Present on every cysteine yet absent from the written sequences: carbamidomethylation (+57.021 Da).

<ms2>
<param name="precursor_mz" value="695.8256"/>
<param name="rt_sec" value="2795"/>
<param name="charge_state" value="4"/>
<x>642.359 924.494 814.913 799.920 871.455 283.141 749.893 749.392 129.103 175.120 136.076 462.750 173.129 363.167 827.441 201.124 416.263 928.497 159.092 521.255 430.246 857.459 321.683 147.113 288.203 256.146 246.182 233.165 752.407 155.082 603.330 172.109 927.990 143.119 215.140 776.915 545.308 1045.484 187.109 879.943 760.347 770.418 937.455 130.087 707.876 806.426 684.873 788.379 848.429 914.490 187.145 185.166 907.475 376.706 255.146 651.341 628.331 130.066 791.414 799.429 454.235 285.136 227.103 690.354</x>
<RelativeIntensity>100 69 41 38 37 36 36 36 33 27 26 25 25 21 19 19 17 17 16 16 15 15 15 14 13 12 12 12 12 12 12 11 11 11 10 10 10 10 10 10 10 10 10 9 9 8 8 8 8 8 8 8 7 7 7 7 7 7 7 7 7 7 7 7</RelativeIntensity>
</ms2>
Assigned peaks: 175.12 y_1 +R; 288.20 y_2 +I; 651.34 y_10(2+); 707.88 y_11(2+) +I; 799.92 y_13(2+) +PS; 879.94 y_14(2+) +C; 937.46 y_15(2+) +D; 1045.48 y_17(2+) +SE; 791.41 y_13-NH3(2+); 760.35 b_7-H2O; 143.12 a_2
What it could be: {"GLMM(ox)ELSEDCPSIQ(deam)DRFHLSEIR": "tentative, 45%", "GLM(ox)MELSEDCPSIQ(deam)DRFHLSEIR": "tentative, 40%", "anything else": "speculative, 15%"}
Source protein: Gamma-crystallin C (CRYGC, P07315) | Organism: Homo sapiens

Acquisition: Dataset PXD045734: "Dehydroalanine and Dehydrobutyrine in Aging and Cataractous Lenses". Organism of origin: Homo sapiens. Experimental condition: material: lens fiber cells; extract: urea-insoluble fraction; lens region: outer nucleus. The proteins were cleaved with trypsin. These are HCD spectra acquired on Q Exactive.